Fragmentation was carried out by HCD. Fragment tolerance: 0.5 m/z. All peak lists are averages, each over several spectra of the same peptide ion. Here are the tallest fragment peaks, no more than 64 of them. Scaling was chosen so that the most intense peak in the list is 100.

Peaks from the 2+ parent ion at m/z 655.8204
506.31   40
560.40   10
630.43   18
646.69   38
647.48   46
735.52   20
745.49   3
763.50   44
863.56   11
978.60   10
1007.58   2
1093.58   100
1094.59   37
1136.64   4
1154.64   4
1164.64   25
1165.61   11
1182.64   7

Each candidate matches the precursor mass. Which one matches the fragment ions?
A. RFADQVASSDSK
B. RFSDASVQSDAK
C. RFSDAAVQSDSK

Result: B, RFSDASVQSDAK. Matched b and y ions by option: 3 for A, 8 for B and 4 for C.

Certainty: 0.99
Ions assigned: 506.31 = b4, 560.40 = b5-NH3, 630.43 = y6-NH3, 646.69 = prec-H2O²⁺, 647.48 = y6, 735.52 = a7, 745.49 = b7-H2O, 763.50 = b7, 863.56 = a8, 978.60 = b9, 1007.58 = y10, 1093.58 = b10, 1094.59 = b10 M+1, 1154.64 = y11, 1164.64 = b11, 1165.61 = b11 M+1